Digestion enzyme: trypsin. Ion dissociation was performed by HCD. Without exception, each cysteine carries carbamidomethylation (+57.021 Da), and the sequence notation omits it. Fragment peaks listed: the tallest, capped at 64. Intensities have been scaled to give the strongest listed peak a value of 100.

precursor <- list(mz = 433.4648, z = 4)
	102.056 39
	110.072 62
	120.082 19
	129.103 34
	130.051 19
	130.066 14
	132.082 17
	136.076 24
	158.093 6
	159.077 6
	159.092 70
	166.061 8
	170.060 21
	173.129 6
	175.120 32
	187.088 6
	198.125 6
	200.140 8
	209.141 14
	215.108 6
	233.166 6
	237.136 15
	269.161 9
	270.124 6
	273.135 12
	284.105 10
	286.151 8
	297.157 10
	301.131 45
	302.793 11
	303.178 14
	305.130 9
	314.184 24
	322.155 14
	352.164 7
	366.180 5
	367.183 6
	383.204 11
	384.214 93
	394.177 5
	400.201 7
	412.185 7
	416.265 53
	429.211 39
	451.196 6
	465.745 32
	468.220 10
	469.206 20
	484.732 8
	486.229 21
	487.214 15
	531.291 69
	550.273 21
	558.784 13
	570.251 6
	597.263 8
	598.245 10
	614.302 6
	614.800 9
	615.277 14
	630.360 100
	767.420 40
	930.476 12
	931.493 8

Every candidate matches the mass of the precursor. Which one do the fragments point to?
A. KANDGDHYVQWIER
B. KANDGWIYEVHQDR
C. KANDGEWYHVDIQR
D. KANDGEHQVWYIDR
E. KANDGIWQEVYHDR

C
Totals of matched b and y ions: 8 for A, 6 for B, 16 for C, 8 for D and 6 for E.

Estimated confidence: almost certain
Peak assignments: 630.360: y5 | 384.214: y6(2+) | 159.092: W immonium | 531.291: y4 | 110.072: H immonium | 416.265: y3 | 301.131: int YH | 767.420: y6 | 429.211: b4 | 102.056: E immonium | 175.120: y1 | 465.745: y7(2+) | 314.184: b3 | 136.076: Y immonium | 550.273: y8-17(2+) | 486.229: b5 | 469.206: b5-17 | 487.214: int WYH | 237.136: int HV | 303.178: y2 | 615.277: b6 | 209.141: int HV-28 | 558.784: y8(2+) | 930.476: y7 | 273.135: int YH-28 | 297.157: b3-17 | 468.220: b5-18 | 598.245: b6-17 | 614.800: y9-17(2+) | 286.151: y2-17 | 597.263: b6-18 | 200.140: b2 | 352.164: int HVD | 400.201: int YHV | 412.185: b4-17 | 158.093: y1-17 | 215.108: b4(2+) | 614.302: y9-18(2+)